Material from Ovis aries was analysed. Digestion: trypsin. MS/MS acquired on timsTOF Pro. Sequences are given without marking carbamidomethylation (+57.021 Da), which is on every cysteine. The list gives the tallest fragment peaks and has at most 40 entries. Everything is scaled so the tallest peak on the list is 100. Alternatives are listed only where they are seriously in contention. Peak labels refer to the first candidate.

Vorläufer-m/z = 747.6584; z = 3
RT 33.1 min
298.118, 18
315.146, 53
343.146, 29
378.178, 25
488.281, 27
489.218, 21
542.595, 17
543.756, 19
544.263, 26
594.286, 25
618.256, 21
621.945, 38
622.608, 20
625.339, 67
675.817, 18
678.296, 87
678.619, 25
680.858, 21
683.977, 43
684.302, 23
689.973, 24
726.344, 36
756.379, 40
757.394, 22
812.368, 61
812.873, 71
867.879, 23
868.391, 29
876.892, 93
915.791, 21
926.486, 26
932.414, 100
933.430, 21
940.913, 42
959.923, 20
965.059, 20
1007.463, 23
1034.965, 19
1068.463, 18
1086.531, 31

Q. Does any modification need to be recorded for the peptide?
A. No reportable modification.

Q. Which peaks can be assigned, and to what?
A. internal WQ (315.15), b3-H2O (343.15), y4 (488.28), b4 (489.22), y9^2+ (543.76), y10^2+ (594.29), b5 (618.26), y5 (625.34), y11^2+ (675.82), y12^2+ (726.34), y6 (756.38), y14^2+ (812.37), y14^2+ M+1 (812.87), y15-H2O^2+ (867.88), y15^2+ (876.89), y8 (926.49), y16-NH3^2+ (932.41), y16^2+ (940.91), y18-H2O^2+ (1068.46), y9 (1086.53)

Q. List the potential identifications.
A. {"SSWQEGDTYTCAVMHEALR": 0.99}

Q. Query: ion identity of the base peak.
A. It is y16-NH3^2+ at m/z 932.414: the last 16 residues (QEGDTYTCAVMHEALR), charge 2+ after loss of ammonia.

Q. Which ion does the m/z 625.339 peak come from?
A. The ion observed at m/z 625.339 is y5. It represents the last 5 residues (HEALR), charge 1+.